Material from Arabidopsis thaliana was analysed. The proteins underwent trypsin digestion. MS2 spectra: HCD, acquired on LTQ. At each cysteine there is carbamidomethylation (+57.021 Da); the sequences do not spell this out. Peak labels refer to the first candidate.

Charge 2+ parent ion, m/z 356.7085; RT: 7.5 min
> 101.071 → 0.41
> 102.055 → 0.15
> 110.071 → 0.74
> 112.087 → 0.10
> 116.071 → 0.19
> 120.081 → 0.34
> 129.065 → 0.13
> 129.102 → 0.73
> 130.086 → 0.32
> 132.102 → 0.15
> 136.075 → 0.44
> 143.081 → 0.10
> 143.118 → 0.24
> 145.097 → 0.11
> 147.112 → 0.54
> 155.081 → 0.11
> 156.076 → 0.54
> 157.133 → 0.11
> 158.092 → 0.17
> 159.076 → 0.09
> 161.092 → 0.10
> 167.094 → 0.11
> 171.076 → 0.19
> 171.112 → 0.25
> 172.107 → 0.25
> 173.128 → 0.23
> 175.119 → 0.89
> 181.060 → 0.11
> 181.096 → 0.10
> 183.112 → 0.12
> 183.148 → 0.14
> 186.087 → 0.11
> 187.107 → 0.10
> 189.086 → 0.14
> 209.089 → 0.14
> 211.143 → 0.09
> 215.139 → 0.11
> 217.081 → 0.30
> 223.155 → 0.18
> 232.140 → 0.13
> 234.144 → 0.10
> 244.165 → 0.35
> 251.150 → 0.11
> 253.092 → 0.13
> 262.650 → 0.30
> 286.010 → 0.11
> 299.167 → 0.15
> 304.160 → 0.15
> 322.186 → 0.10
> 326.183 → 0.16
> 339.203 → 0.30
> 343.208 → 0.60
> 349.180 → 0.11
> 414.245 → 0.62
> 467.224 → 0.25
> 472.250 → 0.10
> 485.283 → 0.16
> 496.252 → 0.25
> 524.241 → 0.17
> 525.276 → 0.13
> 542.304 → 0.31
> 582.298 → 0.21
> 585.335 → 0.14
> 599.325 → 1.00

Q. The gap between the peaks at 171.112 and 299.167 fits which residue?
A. Taking the difference yields 128.055, in agreement with glutamine (Q), residue mass 128.059.

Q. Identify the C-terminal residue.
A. The residue is arginine (R).

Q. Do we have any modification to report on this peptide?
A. The answer is no.

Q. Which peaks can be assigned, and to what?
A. 101.071 [immonium Q], 112.087 [immonium R-NH3], 143.118 [a2], 158.092 [y1-NH3], 171.112 [b2], 175.119 [y1], 299.167 [b3], 326.183 [y3-NH3], 343.208 [y3], 414.245 [y4], 525.276 [y5-NH3], 542.304 [y5], 582.298 [y6-NH3], 599.325 [y6]

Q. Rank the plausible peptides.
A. LGQAPAR
P(correct): 0.98

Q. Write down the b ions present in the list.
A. b2 and b3.

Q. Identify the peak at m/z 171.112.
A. That peak, m/z 171.112, is b2: the first 2 residues (LG), charge 1+.